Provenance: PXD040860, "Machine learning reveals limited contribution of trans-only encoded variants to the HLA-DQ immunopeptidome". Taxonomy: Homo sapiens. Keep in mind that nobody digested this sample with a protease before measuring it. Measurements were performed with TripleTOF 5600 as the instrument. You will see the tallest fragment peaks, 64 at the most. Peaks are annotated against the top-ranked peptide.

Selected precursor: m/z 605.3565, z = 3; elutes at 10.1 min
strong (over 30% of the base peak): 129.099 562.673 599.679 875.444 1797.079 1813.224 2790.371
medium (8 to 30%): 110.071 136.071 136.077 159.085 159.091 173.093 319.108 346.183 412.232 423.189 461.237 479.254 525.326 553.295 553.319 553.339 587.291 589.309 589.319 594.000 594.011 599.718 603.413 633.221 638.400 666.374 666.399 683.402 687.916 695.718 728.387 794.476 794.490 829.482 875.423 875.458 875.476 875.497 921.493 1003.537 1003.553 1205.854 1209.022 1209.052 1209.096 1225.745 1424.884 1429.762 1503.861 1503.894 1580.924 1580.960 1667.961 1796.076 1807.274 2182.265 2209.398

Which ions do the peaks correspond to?
461.24 = y4; 589.31 = y5; 687.92 = y11++; 1503.86 = y12; 553.32 = b5; 666.40 = b6; 794.49 = b7; 1225.75 = b10; 1424.88 = b12; 1580.96 = b13; 1667.96 = b14; 728.39 = y6-NH3; 875.44 = y7-NH3; 1003.54 = y8-NH3; 423.19 = b4-NH3; 638.40 = a6; 599.68 = precursor-NH3+++

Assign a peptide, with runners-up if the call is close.
GPRELLKKFRQARSQ - very strong, 99%

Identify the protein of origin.
Procollagen-lysine,2-oxoglutarate 5-dioxygenase 1 (PLOD1, Q02809), residues 109 to 123.

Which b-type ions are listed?
b5, b6, b7, b10, b12, b13 and b14.

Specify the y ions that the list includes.
y4, y5, y11 and y12.